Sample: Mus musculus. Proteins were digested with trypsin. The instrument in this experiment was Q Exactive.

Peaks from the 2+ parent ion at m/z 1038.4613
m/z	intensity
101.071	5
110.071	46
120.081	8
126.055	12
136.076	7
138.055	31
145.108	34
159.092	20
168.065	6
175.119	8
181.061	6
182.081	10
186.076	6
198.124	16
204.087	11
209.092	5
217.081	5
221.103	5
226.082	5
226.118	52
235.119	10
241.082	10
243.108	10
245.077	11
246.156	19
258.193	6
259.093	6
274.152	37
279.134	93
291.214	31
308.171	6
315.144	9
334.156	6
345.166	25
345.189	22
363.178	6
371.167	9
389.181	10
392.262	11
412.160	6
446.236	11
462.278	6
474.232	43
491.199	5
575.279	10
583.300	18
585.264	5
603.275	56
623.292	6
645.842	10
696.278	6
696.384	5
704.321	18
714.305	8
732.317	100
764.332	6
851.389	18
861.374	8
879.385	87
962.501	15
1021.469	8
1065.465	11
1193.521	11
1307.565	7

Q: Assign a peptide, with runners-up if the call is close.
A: [iTRAQ4plex]-EAEEEFWQNQHPQPY (0.99)

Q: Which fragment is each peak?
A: y1 (182.08), y2 (279.13), b1 (274.15), b2 (345.19), b3 (474.23), b4 (603.28), b5 (732.32), b6 (879.39), b7 (1065.47), b8 (1193.52), b9 (1307.57), y3-H2O (389.18), b4-H2O (585.26), b5-H2O (714.31), b6-H2O (861.37), a1 (246.16), a3 (446.24), a4 (575.28), a5 (704.32), a6 (851.39), internal-PQ-CO (198.12), internal-PQ (226.12), internal-HP (235.12), internal-EE-H2O (241.08), internal-QN (243.11), internal-EE (259.09), internal-WQ (315.14), internal-FW (334.16), internal-QHP (363.18), internal-QNQ (371.17), imm Q (101.07), imm H (110.07), imm F (120.08), imm Y (136.08), imm W (159.09), whole tag (145.11)

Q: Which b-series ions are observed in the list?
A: b1, b2, b3, b4, b5, b6, b7, b8 and b9.

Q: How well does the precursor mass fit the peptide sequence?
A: Computed m/z 1038.4644, giving -3.0 ppm error.

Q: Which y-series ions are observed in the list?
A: y1 and y2.

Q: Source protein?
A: NADH dehydrogenase [ubiquinone] 1 beta subcomplex subunit 9 (Ndufb9, Q9CQJ8), residues 66 to 80.